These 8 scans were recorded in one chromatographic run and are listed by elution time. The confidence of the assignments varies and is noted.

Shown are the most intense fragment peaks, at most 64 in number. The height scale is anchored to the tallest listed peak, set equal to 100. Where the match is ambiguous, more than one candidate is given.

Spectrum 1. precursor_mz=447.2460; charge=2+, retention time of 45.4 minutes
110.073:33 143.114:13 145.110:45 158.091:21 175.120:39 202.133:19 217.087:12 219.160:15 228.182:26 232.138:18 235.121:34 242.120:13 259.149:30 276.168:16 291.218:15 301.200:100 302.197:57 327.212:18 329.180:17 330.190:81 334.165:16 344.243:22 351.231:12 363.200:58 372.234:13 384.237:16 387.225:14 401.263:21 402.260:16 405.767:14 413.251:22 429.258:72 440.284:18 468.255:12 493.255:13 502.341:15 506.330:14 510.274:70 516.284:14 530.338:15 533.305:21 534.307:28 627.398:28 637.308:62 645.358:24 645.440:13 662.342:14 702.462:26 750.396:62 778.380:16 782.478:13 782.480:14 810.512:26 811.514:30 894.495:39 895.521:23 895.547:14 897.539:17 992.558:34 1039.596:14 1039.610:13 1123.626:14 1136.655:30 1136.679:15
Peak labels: no assignments
Match: unassigned

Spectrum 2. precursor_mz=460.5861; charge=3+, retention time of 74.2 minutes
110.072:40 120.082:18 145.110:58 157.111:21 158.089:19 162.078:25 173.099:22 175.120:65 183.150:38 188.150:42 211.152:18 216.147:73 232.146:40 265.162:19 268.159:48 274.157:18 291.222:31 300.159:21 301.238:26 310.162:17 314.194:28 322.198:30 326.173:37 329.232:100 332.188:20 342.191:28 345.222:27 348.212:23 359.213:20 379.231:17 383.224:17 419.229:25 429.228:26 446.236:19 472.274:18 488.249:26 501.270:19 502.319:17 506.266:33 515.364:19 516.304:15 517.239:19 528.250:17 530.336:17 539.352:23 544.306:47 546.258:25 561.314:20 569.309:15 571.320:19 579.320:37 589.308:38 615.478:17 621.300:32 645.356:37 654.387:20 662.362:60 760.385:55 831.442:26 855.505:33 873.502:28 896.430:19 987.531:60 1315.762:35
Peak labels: no assignments
Match: unknown

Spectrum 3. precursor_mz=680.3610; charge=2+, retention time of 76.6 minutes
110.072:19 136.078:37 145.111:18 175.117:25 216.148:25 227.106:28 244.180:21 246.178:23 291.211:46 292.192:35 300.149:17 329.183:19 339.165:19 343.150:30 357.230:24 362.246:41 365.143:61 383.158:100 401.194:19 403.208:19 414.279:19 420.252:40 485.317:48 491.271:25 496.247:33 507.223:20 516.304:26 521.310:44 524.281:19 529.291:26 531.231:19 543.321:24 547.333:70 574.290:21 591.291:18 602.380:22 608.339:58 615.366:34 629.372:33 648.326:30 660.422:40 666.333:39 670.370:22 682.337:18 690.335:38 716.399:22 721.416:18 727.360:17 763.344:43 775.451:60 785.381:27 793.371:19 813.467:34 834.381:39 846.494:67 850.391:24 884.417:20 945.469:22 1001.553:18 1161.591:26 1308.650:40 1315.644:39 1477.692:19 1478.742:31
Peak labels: cleaved tag = 145.111 | y1 = 291.211 | y2 = 362.246 | y4 = 547.333 | y5 = 660.422 | y6 = 775.451 | b8 = 884.417
Match: (ac)-MNLPSDIANAK(itraq4)
Confidence: favoured, 65%
Close rivals: another sequence or form, outside chance, 35%

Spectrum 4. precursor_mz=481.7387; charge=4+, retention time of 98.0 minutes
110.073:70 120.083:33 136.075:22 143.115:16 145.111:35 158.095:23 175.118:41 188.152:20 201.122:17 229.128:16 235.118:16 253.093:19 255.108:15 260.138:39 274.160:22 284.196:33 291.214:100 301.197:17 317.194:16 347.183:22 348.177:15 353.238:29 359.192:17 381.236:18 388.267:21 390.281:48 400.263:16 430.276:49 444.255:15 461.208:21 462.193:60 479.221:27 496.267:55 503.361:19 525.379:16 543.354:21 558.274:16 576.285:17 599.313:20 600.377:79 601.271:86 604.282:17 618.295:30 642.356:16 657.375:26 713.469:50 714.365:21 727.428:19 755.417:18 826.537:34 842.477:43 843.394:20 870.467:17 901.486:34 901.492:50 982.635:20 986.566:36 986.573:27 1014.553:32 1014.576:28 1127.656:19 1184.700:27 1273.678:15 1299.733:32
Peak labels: no assignments
Match: none found
A peptide near this m/z would explain some peaks: (itraq4)-DSDRILGILAAR, charge 3, m/z 481.95; its peaks: y1 = 175.118 | y3 = 317.194 | y4 = 430.276 | b3 = 462.193 | b4 = 618.295 | y7 = 713.469 | b7 = 901.486 | b8 = 1014.576 | b9 = 1127.656

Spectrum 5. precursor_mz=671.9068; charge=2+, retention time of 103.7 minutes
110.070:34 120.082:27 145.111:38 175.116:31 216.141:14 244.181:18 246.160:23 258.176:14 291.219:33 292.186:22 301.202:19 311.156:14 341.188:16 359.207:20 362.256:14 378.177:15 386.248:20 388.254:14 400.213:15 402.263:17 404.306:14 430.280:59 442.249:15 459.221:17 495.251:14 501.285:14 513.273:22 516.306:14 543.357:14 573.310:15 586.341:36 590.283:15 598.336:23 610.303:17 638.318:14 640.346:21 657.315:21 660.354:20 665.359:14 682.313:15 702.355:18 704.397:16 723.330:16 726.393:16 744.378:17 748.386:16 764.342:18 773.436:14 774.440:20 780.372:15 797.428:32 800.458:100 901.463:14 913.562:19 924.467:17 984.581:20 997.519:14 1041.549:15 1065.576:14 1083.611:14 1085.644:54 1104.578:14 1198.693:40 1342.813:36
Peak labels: cleaved tag = 145.111 | y1 = 175.116 | b3 = 430.280 | b4 = 543.357 | y8 = 800.458 | y9 = 913.562 | y10 = 984.581 | y11 = 1085.644 | prec = 1342.813
Match: (itraq4)-ITALPGSSALLR
Confidence: favoured, 70%
Close rivals: another sequence or form, outside chance, 30%

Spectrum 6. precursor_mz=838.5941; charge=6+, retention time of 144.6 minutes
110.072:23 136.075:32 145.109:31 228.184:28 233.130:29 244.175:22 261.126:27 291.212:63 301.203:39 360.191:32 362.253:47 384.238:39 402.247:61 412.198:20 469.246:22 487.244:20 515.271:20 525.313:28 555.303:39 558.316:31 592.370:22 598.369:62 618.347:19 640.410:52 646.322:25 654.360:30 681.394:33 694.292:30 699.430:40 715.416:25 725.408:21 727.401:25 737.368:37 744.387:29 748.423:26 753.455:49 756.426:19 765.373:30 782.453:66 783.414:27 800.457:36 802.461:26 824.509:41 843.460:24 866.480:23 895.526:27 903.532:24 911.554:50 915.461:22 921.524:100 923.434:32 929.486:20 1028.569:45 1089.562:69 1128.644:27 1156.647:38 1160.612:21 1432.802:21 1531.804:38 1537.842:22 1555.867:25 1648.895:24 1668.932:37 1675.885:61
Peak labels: no assignments
Match: unassigned

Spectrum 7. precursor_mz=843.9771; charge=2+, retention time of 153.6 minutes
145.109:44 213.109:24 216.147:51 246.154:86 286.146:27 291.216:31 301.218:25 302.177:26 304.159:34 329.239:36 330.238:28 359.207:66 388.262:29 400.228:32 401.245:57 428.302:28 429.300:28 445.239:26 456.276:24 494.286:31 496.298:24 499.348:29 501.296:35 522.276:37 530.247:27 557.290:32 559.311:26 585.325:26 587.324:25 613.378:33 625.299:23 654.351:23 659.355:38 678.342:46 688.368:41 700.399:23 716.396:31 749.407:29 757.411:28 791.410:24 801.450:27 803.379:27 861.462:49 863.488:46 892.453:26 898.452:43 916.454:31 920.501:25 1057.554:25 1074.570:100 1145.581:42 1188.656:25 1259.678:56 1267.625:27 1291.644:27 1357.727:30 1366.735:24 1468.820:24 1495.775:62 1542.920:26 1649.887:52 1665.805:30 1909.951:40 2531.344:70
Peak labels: no assignments
Match: no confident match

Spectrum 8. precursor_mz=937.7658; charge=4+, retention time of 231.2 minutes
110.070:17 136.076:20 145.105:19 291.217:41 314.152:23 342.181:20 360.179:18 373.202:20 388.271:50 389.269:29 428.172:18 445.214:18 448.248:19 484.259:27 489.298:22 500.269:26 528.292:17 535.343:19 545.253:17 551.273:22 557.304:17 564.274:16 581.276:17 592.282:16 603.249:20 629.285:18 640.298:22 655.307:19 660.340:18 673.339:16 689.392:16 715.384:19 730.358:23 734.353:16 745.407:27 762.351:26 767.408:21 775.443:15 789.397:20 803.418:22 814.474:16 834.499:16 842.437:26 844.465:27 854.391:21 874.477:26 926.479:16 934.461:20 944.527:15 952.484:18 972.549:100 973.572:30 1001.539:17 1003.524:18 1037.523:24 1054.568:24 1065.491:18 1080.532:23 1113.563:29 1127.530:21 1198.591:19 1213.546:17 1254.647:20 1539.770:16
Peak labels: no assignments
Match: unidentified

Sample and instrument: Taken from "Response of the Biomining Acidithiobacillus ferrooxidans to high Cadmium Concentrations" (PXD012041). Material from Acidithiobacillus ferrooxidans ATCC 53993 was analysed. The enzyme used for digestion was trypsin. MS/MS acquired on TripleTOF 5600.